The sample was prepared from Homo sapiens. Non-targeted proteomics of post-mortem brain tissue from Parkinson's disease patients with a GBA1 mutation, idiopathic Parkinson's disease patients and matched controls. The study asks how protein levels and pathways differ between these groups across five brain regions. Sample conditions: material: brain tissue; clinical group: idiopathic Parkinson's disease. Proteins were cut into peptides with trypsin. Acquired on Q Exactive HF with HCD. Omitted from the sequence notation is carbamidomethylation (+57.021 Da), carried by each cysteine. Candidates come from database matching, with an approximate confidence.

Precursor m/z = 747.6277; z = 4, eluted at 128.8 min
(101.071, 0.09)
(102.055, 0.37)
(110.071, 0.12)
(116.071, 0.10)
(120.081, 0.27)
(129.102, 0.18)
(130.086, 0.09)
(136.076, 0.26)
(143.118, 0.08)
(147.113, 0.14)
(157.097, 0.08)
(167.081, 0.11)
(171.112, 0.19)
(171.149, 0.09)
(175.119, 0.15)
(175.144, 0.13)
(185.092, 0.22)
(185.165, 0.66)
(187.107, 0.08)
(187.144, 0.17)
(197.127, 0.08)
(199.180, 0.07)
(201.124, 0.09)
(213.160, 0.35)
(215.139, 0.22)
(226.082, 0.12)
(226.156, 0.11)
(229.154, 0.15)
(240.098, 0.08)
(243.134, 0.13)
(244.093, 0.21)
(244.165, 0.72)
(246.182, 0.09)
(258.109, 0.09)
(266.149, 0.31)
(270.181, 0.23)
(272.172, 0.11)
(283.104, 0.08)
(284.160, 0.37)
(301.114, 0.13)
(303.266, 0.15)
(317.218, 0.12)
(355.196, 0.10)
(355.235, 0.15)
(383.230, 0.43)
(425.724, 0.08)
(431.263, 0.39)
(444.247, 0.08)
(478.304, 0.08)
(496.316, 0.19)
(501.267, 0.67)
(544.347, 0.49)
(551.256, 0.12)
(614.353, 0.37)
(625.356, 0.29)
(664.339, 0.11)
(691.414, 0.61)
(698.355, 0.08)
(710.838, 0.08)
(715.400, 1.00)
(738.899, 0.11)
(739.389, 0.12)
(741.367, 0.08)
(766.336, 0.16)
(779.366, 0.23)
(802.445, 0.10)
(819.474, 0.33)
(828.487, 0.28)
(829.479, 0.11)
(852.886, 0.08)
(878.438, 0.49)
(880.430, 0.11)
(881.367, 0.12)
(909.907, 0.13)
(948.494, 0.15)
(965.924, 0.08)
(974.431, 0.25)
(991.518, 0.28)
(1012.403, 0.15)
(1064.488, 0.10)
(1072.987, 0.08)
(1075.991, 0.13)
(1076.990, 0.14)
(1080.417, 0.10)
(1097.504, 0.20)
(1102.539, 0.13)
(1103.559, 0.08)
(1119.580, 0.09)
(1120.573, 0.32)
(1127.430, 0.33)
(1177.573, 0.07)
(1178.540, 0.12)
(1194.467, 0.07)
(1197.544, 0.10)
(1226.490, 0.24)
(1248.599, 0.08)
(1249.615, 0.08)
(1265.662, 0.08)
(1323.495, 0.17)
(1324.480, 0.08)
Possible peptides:
1. VIPSVVIEPASNHEEEGENEITIGAEPK | 90%
PTMs: none; Elemental formula: C129H207N33O48; Monoisotopic mass: 2986.4771 Da; Mass error: +1.5 ppm; Explained intensity: 39%; Cleavages seen: 11 of 27; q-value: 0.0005; Species: Homo sapiens; Measured neutral mass: 2986.482 Da
Matched peaks: {"immonium E": 102.055, "immonium H": 110.071, "y1-H2O": 129.102, "y1-NH3": 130.086, "y1": 147.113, "a2": 185.165, "y3++": 187.107, "b2": 213.160, "y2-H2O": 226.156, "int(GAE-H2O)": 240.098, "y2": 244.165, "int(GAE)": 258.109, "int(PSV-H2O)": 266.149, "int(GEN-H2O)": 283.104, "int(PSV)": 284.160, "int(GEN)": 301.114, "y3-H2O": 355.196, "int(PSVV)": 383.230, "y4": 444.247, "b5-H2O": 478.304, "b5": 496.316, "y5": 501.267, "y6": 614.353, "int(PSVVIE)": 625.356, "y7": 715.400, "y8": 828.487, "y20++": 1075.991}